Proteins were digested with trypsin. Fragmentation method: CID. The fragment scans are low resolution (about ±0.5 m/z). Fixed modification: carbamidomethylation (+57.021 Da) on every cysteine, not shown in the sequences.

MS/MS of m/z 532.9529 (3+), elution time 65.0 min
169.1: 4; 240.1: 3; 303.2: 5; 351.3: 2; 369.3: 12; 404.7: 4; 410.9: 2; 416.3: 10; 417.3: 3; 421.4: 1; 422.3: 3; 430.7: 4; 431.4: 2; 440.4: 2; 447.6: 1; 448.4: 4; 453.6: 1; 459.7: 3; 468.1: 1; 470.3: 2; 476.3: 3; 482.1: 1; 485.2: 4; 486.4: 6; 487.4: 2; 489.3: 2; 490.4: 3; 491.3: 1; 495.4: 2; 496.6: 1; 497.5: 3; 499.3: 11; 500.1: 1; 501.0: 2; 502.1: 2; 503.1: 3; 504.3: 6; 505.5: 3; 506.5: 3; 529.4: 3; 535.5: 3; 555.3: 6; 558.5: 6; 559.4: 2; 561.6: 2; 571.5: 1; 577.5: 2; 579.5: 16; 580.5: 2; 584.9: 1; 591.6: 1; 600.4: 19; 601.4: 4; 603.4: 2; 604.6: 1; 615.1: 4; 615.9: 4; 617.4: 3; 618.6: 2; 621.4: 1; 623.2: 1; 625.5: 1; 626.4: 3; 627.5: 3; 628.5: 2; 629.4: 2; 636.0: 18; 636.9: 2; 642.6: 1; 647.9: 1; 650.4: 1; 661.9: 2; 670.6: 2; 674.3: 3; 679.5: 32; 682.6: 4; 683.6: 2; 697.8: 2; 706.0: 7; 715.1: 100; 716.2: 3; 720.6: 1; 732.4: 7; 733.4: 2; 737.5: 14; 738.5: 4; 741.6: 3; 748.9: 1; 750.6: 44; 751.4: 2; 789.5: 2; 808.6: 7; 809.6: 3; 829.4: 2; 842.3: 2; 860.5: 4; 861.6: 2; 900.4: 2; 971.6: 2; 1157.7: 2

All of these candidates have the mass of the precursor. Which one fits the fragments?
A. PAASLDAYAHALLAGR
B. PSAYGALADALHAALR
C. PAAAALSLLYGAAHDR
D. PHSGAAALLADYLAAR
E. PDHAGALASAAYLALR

The answer is A, PAASLDAYAHALLAGR. Matched b and y ions stand at 27 for A, 5 for B, 10 for C, 3 for D and 8 for E.

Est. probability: 0.99
Peak identities:
169.1  b2
240.1  b3
303.2  y3
369.3  y7^2
416.3  y4
417.3  y4+i
486.4  y9^2
499.3  b10^2
529.4  y5
555.3  b6
579.5  y11^2
600.4  y6
601.4  y6+i
626.4  b7
636.0  y12^2
679.5  y13^2
715.1  y14^2
737.5  y7
738.5  y7+i
750.6  y15^2
789.5  b8
808.6  y8
809.6  y8+i
860.5  b9
861.6  b9+i
971.6  y9